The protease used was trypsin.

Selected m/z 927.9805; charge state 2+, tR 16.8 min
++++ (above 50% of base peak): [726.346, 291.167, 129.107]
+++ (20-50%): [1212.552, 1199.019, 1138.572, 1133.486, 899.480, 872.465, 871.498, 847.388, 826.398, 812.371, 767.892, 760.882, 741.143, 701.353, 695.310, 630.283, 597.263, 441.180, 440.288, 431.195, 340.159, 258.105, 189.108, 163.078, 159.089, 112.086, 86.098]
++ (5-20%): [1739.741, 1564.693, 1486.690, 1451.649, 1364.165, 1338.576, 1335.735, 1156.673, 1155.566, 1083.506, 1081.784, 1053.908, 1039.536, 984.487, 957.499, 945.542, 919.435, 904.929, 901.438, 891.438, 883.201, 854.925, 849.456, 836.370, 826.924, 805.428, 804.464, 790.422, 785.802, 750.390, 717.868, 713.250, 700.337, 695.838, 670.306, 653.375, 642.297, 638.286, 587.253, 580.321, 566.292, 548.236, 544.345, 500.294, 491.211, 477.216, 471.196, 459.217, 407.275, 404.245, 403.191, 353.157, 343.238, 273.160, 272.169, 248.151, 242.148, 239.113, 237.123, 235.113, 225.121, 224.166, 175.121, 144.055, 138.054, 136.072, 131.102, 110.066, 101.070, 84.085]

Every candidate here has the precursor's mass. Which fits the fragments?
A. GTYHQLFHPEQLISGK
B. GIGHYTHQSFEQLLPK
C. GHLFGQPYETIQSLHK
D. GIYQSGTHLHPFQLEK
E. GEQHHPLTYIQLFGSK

A, that is, GTYHQLFHPEQLISGK. For the b and y ions, the match counts are 13 for A, 3 for B, 2 for C, 4 for D and 3 for E.

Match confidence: confident, 99%
Fragment matches: 86.098 (imm L/I) | 101.070 (imm Q) | 136.072 (imm Y) | 273.160 (y3-H2O) | 291.167 (y3) | 404.245 (y4) | 441.180 (b4-H2O) | 500.294 (y5-NH3) | 587.253 (b5) | 597.263 (b10-NH3++) | 700.337 (b6) | 717.868 (b12-NH3++) | 726.346 (b12++) | 826.398 (b14++) | 847.388 (b7) | 854.925 (b15++) | 871.498 (y8) | 899.480 (y15++) | 919.435 (prec-NH3++) | 984.487 (b8) | 1138.572 (y10-NH3) | 1155.566 (y10) | 1338.576 (b11) | 1451.649 (b12)